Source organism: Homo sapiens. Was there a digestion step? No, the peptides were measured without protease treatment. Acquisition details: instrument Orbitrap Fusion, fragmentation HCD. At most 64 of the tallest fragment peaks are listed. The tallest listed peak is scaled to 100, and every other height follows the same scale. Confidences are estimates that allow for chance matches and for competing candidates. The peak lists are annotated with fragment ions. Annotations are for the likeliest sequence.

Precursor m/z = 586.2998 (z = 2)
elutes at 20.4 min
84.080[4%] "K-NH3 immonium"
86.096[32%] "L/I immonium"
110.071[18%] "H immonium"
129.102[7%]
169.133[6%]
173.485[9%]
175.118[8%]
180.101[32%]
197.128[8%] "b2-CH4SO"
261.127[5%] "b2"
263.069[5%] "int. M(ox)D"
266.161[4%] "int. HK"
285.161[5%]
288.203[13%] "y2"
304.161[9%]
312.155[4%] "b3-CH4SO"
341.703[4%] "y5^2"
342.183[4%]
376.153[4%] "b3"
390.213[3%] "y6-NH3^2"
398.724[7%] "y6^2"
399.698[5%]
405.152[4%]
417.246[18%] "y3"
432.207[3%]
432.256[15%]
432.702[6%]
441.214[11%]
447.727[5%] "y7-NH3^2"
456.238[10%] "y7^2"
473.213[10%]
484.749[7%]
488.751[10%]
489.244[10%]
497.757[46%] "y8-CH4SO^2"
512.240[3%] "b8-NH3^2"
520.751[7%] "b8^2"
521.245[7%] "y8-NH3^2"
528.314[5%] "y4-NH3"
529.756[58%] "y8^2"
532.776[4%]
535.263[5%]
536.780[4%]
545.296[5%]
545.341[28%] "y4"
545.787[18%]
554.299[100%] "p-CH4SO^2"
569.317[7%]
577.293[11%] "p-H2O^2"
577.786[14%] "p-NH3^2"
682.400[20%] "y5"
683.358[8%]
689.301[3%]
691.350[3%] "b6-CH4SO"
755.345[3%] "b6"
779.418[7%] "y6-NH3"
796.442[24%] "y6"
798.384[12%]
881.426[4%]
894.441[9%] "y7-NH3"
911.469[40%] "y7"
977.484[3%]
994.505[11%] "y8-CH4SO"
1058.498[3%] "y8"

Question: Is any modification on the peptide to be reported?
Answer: Yes. Mods: oxidation on M2.

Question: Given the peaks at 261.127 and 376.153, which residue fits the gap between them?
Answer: gap=115.026; residue=aspartate (D); residue mass=115.027

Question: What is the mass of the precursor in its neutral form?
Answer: Mass (neutral) 1170.585 Da, computed as (m/z − 1.00728) × 2.

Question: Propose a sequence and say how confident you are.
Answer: IM(ox)DNHKERI (prob. 99%)

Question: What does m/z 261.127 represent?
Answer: Peak m/z 261.127 -> b2: the first 2 residues (IM), charge 1+.

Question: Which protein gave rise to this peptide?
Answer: DNA topoisomerase 1 (TOP1, P11387), residues 342 to 350.

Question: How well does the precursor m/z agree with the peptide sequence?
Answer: m/z (calc) = 586.2980; error = +3.0 ppm.

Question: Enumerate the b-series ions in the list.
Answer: b2, b3, b6 and b8.